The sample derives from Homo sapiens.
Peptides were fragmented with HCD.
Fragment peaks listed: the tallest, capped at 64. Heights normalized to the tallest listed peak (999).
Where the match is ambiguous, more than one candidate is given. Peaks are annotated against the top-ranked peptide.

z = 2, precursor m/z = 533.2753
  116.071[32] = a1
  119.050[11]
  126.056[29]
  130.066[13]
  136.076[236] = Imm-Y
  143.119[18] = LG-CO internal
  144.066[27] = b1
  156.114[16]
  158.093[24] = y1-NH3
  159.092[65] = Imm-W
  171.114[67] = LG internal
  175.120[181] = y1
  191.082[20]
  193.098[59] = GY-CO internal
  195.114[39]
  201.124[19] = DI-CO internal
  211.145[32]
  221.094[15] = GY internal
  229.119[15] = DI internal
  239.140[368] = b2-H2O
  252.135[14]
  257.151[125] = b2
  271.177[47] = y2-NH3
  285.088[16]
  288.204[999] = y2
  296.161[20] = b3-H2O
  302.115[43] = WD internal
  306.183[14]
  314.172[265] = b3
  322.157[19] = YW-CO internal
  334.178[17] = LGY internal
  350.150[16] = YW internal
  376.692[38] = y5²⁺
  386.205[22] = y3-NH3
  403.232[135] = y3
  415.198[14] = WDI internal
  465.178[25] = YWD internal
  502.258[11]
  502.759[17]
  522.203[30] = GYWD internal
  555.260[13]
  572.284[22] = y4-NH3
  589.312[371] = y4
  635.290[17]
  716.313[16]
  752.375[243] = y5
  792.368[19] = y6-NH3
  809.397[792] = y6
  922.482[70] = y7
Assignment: [Acetyl]-TLGYWDIR (0.99)
Bond coverage: 7 of 7